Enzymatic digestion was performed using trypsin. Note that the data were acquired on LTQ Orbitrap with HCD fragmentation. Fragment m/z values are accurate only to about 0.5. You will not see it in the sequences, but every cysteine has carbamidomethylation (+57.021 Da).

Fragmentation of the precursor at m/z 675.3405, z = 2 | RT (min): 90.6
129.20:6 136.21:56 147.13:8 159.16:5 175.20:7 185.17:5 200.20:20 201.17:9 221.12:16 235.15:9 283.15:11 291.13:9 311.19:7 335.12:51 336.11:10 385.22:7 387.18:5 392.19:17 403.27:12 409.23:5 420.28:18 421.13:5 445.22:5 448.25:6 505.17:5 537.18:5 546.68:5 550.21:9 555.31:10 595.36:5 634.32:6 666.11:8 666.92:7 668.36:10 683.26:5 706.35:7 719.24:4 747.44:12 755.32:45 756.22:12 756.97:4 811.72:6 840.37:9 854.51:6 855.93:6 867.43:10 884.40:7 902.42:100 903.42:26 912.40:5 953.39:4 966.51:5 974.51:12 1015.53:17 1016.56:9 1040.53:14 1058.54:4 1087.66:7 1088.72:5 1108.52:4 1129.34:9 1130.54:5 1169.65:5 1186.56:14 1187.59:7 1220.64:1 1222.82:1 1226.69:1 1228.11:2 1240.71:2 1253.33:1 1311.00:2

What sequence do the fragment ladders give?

Charge 2+ and m/z 675.3405 put the neutral mass of the precursor at 1348.666 Da.

y series, read from the C-terminus, starting from water plus a proton (19.018):
y1 147.13: +128.11 = K/Q
y3 291.13: +144.00 = a gap consistent with G + S
y4 392.19: +101.06 = T
y5 555.31: +163.12 = Y
y6 668.36: +113.05 = L/I
y7 755.32: +86.96 = S
y8 902.42: +147.10 = F
y9 1015.53: +113.11 = L/I
y11 1186.56: +171.03 = a gap consistent with G + N
The gap from the last y ion to the whole peptide (MH+) is 163.11, which corresponds to Y

b fragments, read from the N-terminus, starting with one proton (1.007):
b2 221.12: +220.11 = a gap consistent with G + Y
b3 335.12: +114.00 = N
b4 448.25: +113.13 = L/I
b5 595.36: +147.11 = F

The complement of y 1186.56 lies 57.00 from b 221.12: G

The steps fix YGNLFSLYT[gap 144.00](K/Q), where a mass stands for residues that they leave open. Any L could be I.

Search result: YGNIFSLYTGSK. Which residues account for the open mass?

- GS: calculated 144.053, observed 144.00
The whole peptide comes to 1348.666 Da, against 1348.666 measured.

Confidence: 0.99
Identified fragments:
* 147.13 = y1
* 221.12 = b2
* 291.13 = y3
* 335.12 = b3
* 392.19 = y4
* 420.28 = a4
* 448.25 = b4
* 537.18 = y5-H2O
* 555.31 = y5
* 595.36 = b5
* 666.11 = p-H2O^2
* 668.36 = y6
* 755.32 = y7
* 756.22 = y7 M+1
* 884.40 = y8-H2O
* 902.42 = y8
* 903.42 = y8 M+1
* 1015.53 = y9
* 1016.56 = y9 M+1
* 1169.65 = y11-NH3
* 1186.56 = y11
* 1187.59 = y11 M+1